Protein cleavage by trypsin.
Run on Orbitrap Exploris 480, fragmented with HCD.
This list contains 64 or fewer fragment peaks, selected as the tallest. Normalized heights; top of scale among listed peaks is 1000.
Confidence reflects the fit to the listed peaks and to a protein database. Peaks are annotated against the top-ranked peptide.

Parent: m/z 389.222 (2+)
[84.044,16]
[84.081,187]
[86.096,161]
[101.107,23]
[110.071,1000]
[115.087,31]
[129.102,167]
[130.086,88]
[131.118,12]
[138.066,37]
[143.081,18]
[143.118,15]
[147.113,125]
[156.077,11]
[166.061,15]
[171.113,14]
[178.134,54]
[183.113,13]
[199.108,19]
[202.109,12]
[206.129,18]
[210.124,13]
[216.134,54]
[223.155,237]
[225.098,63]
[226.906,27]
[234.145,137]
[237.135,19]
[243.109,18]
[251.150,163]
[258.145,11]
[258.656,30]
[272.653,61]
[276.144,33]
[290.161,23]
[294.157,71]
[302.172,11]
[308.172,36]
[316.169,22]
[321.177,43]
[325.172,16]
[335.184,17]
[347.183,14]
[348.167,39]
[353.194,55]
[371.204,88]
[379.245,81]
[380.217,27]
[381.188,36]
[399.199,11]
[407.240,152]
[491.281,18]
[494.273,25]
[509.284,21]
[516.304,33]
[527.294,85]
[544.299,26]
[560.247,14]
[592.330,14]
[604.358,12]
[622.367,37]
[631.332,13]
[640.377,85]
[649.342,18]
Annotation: 147.113 [y1] | 234.145 [y2] | 371.204 [y3] | 527.294 [y5] | 640.377 [y6] | 251.150 [b2] | 308.172 [b3] | 407.240 [b4] | 544.299 [b5] | 272.653 [b5 2+] | 631.332 [b6] | 316.169 [b6 2+] | 129.102 [y1-H2O] | 130.086 [y1-NH3] | 216.134 [y2-H2O] | 353.194 [y3-H2O] | 509.284 [y5-H2O] | 622.367 [y6-H2O] | 290.161 [b3-H2O] | 223.155 [a2] | 379.245 [a4] | 516.304 [a5] | 380.217 [prec-H2O 2+] | 143.118 [internal LG-CO] | 171.113 [internal LG] | 225.098 [internal HS] | 237.135 [internal VH] | 294.157 [internal GVH] | 381.188 [internal GVHS] | 84.081 [immonium K-NH3] | 86.096 [immonium L/I] | 101.107 [immonium K] | 110.071 [immonium H]
First choice: HLGVHSK
Match confidence: secure, 99%
Alternatives: none
Modifications: none
Chemical formula: C34H56N12O9
Theoretical neutral mass: 776.4293 Da
Matched intensity: 84%
Observed mass: 776.429 Da
Cleavage: one end was not made by the enzyme
Residues whose order the peaks leave open: none